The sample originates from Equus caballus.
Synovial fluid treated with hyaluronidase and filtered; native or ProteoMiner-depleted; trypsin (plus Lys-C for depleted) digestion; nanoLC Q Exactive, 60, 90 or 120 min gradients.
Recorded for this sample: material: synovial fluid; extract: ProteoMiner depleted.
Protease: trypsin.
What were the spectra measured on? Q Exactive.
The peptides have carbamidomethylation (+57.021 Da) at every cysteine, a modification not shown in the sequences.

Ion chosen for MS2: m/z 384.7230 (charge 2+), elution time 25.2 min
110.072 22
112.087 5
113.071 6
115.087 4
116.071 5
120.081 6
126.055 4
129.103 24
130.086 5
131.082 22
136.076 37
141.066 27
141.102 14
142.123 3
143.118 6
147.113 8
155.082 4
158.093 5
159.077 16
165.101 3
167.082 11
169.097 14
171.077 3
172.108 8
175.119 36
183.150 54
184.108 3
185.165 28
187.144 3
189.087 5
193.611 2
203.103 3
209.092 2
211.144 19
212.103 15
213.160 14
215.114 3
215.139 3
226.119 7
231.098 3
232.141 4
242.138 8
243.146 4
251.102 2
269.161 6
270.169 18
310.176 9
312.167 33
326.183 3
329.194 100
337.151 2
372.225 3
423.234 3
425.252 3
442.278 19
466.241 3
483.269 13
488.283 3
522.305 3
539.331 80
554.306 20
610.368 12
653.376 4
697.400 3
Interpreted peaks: 175.119 y1 +R, 232.141 y2 +G, 329.194 y3 +P, 442.278 y4 +L, 539.331 y5 +P, 270.169 y5²⁺, 610.368 y6 +A, 697.400 y7 +S, 159.077 b2 +AS, 158.093 y1-NH3, 215.114 y2-NH3, 312.167 y3-NH3, 425.252 y4-NH3, 522.305 y5-NH3, 141.066 b2-H2O, 212.103 b3-H2O, 131.082 a2, 141.102 internal-AP-CO, 155.082 internal-PG, 169.097 internal-AP, 183.150 internal-PL-CO, 211.144 internal-PL, 112.087 immonium R-NH3
Best candidate: ASAPLPGR - 0.99
Elemental formula: C33H57N11O10
Precursor error: +3.2 ppm
Bonds covered: 7 of 7
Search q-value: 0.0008
Protein: Heat shock protein beta-6 (HSPB6, A0A3Q2HPI8)
Protein positions: 15-22
Measured neutral mass: 767.431 Da